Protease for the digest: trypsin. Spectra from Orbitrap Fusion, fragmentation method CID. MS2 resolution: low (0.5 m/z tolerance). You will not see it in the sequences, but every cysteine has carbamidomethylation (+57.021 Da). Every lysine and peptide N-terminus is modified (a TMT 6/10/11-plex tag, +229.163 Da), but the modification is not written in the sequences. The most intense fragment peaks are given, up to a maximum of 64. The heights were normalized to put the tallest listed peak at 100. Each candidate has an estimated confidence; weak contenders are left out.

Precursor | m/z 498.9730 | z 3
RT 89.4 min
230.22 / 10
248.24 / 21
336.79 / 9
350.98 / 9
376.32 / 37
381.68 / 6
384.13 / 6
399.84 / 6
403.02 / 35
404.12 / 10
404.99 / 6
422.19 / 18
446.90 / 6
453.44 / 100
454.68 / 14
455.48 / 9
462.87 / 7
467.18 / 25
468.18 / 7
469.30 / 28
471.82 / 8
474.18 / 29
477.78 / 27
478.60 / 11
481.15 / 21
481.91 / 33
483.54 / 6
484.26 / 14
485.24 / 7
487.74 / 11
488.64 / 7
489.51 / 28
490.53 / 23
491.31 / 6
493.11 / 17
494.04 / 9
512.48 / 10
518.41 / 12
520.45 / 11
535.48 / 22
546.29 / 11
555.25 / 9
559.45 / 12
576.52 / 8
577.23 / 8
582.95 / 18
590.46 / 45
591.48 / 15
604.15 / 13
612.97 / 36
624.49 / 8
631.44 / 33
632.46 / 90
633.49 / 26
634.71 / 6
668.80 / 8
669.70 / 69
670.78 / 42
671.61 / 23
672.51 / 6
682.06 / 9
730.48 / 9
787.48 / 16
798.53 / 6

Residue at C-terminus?
K, that is, lysine.

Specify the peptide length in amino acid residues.
Peptide length = 9 residues.

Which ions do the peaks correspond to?
376.32 [y1 +K], 489.51 [y2 +I], 590.46 [y3 +T], 453.44 [b6++], 555.25 [y8++ or b3-NH3], 493.11 [p-H2O+++], 591.48 [y3 13C]

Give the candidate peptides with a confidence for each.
{"RVSFADTIK": "95%"}

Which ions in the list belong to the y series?
y1, y2 and y3.

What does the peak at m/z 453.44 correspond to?
That peak, m/z 453.44, is b6++: the first 6 residues (RVSFAD), charge 2+.

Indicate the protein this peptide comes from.
Outer kinetochore KNL1 complex subunit KNL1 (KNL1, Q8NG31), residues 58 to 66.

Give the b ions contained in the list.
b6.